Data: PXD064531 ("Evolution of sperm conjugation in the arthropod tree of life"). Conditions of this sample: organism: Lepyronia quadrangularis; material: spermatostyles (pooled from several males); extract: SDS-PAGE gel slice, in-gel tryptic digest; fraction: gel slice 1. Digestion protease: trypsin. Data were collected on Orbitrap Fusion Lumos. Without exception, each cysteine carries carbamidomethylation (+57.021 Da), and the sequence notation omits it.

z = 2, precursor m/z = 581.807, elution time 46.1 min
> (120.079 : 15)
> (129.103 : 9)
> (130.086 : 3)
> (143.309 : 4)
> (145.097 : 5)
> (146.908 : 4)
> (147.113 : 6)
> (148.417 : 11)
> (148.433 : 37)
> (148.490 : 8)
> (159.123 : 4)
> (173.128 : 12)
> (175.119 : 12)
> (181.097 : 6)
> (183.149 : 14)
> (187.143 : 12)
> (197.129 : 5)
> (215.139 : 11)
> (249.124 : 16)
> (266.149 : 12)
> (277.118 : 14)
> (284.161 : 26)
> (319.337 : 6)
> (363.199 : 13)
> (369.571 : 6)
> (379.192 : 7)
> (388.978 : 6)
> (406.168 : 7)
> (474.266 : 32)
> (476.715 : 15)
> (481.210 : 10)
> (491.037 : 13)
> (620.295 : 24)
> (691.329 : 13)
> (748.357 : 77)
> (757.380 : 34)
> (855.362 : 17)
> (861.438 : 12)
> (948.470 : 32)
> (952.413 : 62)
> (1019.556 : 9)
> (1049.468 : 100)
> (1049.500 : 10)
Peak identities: 748.357 y8+ | 948.470 y10+ | 284.161 b3-H2O+ | 620.295 y6+ | 691.329 y7+ | 363.199 y3+ | 187.143 a2+ | 861.438 y9+ | 175.119 y1+ | 215.139 b2+ | 197.129 b2-H2O+
Best candidate: LTSLGAAADTSR
ID confidence: 99%
Theoretical neutral mass: 1161.5990 Da | Intensity explained: 31% | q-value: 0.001 | Source protein: Dystonin (g.43035, A0A1B6EUF3) | Position in protein: 382-393 | Order not shown by the fragments: L1-T2, A7-D9, T10-S11